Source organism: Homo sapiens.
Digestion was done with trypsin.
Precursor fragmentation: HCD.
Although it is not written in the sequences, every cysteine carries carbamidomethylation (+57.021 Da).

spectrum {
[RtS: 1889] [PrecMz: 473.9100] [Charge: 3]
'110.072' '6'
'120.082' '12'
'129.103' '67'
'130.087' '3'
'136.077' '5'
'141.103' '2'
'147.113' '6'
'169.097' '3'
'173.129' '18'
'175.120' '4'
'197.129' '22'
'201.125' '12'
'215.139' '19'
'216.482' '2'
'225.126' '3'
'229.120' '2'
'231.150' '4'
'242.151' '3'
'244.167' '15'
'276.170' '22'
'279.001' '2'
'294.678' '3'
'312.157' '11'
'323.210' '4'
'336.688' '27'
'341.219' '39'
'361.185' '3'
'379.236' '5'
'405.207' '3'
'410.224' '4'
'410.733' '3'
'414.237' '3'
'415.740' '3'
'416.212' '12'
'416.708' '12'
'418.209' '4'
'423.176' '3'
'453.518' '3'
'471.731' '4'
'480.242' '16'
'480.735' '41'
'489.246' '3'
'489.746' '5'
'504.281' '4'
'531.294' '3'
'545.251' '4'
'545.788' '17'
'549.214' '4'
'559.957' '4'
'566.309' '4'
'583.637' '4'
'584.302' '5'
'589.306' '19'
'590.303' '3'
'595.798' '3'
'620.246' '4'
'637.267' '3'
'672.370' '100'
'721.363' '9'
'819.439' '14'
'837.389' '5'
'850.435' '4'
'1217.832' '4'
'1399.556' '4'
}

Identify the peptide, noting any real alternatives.
1) ELSLQQHDGAPPK | probable

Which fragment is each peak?
* 147.113 = y1+
* 244.167 = y2+
* 341.219 = y3+
* 584.302 = y6+
* 721.363 = y7+
* 361.185 = y7++
* 489.246 = y9++
* 545.788 = y10++
* 589.306 = y11++
* 129.103 = y1-H2O+
* 130.087 = y1-NH3+
* 323.210 = y3-H2O+
* 416.212 = y8-H2O++
* 416.708 = y8-NH3++
* 480.242 = y9-H2O++
* 480.735 = y9-NH3++
* 225.126 = b2-H2O+
* 312.157 = b3-H2O+
* 215.139 = a2+
* 110.072 = H immonium

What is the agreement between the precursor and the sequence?
With a calculated m/z of 473.9124, the error comes to -5.1 ppm.

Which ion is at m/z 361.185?
For m/z 361.185, the assignment is y7++: the last 7 residues (HDGAPPK), charge 2+.

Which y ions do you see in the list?
y1, y2, y3, y6, y7, y9, y10 and y11.